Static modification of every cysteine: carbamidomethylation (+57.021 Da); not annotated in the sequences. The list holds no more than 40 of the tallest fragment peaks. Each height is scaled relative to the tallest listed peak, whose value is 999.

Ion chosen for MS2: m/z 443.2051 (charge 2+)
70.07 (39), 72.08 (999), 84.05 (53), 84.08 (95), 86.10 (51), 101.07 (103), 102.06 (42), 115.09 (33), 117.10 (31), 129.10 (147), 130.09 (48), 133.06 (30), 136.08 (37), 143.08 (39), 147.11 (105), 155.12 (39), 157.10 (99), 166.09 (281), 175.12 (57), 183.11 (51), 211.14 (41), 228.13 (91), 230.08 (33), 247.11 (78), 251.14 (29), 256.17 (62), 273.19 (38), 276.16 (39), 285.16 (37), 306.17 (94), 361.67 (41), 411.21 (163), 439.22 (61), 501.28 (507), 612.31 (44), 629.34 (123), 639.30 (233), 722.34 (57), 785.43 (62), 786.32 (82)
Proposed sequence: VM(ox)AEYEK
P(correct): 99%
Modified residues: oxidation on M2
Molecular formula: C38H60N8O14S
Calculated monoisotopic mass: 884.3950 Da
Error: +0.8 ppm
Share of listed intensity explained: 51%
Protein's organism: Saccharomyces cerevisiae
Precursor neutral mass: 884.396 Da
Peak identities:
* 147.11 = y1
* 276.16 = y2
* 439.22 = y3
* 639.30 = y5
* 247.11 = b2
* 129.10 = y1-H2O
* 130.09 = y1-NH3
* 722.34 = y6-CH4SO
* 183.11 = b2-CH4SO
* 411.21 = prec-CH4SO++
* 72.08 = imm(V)
* 84.05 = imm(E-H2O)
* 84.08 = imm(K-NH3)
* 102.06 = imm(E)
* 136.08 = imm(Y)
Looks chimeric with: VGVQPTQR [z=2] - b2 157.10, y1 175.12, b3 256.17, y4 501.28, y5 629.34, y7 785.43

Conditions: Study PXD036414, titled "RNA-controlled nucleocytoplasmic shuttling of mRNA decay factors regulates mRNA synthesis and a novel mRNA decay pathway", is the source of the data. Source species: Saccharomyces cerevisiae. The sample: treatment: anti-FLAG pull-down (bait Xrn1-FLAG); extract: SDS-PAGE in-gel tryptic digest. The protease used was trypsin. Tandem mass spectra were obtained on Q Exactive by means of HCD fragmentation.